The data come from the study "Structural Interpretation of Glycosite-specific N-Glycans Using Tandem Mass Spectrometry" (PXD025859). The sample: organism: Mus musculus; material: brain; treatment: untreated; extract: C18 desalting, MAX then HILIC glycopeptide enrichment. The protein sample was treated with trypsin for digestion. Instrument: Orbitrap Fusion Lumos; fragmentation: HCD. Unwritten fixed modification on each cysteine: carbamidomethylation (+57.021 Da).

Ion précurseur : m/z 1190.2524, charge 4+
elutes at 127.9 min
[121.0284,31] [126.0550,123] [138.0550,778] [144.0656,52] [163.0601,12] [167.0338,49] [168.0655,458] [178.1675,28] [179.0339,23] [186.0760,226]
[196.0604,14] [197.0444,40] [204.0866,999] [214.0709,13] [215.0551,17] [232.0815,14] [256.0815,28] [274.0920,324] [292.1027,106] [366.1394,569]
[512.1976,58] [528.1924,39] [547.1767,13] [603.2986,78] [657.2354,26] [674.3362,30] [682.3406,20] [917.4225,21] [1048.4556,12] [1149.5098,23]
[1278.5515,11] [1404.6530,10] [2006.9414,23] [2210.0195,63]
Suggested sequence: AVISMLNETMNEAPEETK carrying about 2750 Da of N-glycan of unsettled composition, taking the precursor as the M+1 isotope peak - fairly high, 90%
Measured neutral mass: 4756.980 Da
Explained peaks: 138.06: ox HexNAc fragment, 144.07: ox HexNAc fragment, 168.07: ox HexNAc-2H2O, 186.08: ox HexNAc-H2O, 204.09: ox HexNAc, 366.14: ox HexHexNAc, 512.20: ox HexHexNAcFuc, 528.19: ox Hex2HexNAc, 603.30: y5, 674.34: y6, 917.42: y8, 1048.46: y9, 1149.51: y10, 1278.55: y11, 1404.65: b13, 2006.94: Y0, 2210.02: Y1